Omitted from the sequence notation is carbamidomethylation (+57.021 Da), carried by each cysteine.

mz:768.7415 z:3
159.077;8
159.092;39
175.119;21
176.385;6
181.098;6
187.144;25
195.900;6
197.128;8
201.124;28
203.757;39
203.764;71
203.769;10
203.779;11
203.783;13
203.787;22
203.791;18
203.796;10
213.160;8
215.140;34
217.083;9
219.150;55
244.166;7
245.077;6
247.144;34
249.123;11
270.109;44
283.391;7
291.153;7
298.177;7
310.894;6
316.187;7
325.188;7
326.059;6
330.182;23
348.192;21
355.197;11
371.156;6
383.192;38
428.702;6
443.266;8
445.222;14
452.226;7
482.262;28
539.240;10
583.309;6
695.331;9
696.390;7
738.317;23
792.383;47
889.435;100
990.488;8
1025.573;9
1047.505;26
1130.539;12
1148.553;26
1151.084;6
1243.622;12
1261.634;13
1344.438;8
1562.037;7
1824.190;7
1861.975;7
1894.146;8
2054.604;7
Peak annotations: {"889.435": "y8", "219.150": "a2", "792.383": "y7", "270.109": "int. PGD", "383.192": "int. PGDL", "247.144": "b2", "215.140": "int. TL", "482.262": "int. PGDLV", "201.124": "int. VT", "1148.553": "y11", "1047.505": "y10", "187.144": "int. TL-CO", "330.182": "b3-H2O", "348.192": "b3", "175.119": "y1", "445.222": "y8²⁺", "1261.634": "y12", "1130.539": "y11-H2O", "1243.622": "y12-H2O", "539.240": "y4", "695.331": "y6", "1025.573": "b10-H2O", "197.128": "int. TL-H2O", "159.077": "int. TG", "213.160": "int. LV", "443.266": "b4-H2O", "990.488": "y9", "316.187": "int. TLT", "298.177": "int. TLT-H2O", "371.156": "int. TPGD"}
Plausible peptides:
1. FVTLTPGDLVITGTPPGVGCFR (confidence 99%)
Mods: only the fixed ones | Chemical formula: C105H166N26O30S | Calculated mass: 2303.1984 Da | Matched intensity: 62% | Residues whose order the peaks leave open: F1-V2, L4-V10, G17-V18, G19-F21

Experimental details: Peptides were produced with trypsin as the protease. For these measurements the instrument was Q Exactive.